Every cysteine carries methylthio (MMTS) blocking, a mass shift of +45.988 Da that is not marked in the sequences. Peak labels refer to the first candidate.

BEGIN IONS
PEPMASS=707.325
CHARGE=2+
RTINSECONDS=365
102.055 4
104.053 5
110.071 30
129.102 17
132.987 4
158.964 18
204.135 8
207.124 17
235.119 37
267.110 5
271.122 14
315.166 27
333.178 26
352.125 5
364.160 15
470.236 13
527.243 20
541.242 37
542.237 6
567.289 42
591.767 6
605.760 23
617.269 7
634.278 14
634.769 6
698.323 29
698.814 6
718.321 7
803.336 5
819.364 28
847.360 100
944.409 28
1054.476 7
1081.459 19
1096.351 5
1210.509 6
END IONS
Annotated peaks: b7 (847.360), y5 (567.289), int(PH) (235.119), b9++ (541.242), imm H (110.071), p-H2O++ (698.323), a7 (819.364), b8 (944.409), y3-H2O (315.166), y3 (333.178), b10++ (605.760), y1-H2O (129.102), int(PH-CO) (207.124), int(EPH) (364.160), b11++ (634.278), b2-NH3 (271.122), y4 (470.236), y2 (204.135), b6 (718.321), b5 (617.269), p-NH3++ (698.814), b10 (1210.509), imm M (104.053), int(HE) (267.110), imm E (102.055)
Putative IDs:
1. MREAETEPHEGK, 0.99
Elemental formula: C57H92N18O22S
Calculated mass: 1412.6354 Da
Observed mass: 1412.635 Da

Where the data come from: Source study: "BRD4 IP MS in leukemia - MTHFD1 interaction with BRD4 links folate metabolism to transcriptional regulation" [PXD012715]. The material is from Homo sapiens. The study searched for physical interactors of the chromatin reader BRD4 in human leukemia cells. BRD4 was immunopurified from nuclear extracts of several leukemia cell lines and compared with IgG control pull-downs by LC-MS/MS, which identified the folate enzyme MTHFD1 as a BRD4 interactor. Cleavage enzyme: trypsin. Instrument used: Q Exactive. Fragmentation used: HCD.